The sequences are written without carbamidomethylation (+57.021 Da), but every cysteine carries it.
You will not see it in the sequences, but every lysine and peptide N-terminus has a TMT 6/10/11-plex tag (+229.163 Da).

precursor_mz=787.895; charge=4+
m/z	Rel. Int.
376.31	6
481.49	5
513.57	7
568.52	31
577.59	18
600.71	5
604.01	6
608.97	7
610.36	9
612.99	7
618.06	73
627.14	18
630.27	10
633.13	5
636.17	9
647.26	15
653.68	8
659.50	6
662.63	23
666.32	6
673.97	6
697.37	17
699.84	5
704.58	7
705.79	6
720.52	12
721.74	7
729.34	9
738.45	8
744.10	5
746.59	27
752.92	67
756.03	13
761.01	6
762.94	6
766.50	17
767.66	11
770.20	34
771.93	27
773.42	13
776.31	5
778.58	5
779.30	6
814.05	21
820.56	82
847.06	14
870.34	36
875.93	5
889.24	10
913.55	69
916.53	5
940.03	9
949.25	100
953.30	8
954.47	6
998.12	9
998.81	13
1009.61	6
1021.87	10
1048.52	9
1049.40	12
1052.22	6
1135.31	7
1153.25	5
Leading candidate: VALSECYTVASVAEM(+15.99)PQNYRPHPQR
How sure: high, 99%
Chemical formula: C133[13C]4H215N38[15N]O42S2
Calculated monoisotopic mass: 3147.5433 Da
Matched intensity: 37%
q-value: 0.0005
From protein: E3 ubiquitin/ISG15 ligase TRIM25 (TRIM25, Q14258)
Location: 470-494
Observed mass: 3147.551 Da
Order taken from the database: V1-E5, C6-T8, A13-E14, M15-R25
Peak labels: 720.52 = y11(2+) | 729.34 = b5 | 746.59 = b12-H2O(2+) | 773.42 = y6-NH3 | 820.56 = y13(2+) | 870.34 = y14(2+) | 913.55 = y15(2+) | 940.03 = y16-H2O(2+) | 949.25 = y16(2+) | 998.81 = y17(2+) | 1049.40 = y18(2+) or y8-H2O

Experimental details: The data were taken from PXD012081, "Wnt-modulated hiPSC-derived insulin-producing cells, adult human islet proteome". The sample was sourced from Homo sapiens. Recorded for this sample: run type: fraction series; material: hiPSC-derived pancreatic endocrine cells and adult pancreatic islets (mixed in TMT pool); extract: basic pH reversed-phase peptide fraction. Digestion protease: trypsin. Instrument: Orbitrap Fusion; fragmentation: CID. Low-resolution MS/MS; allow 0.5 m/z on fragment masses.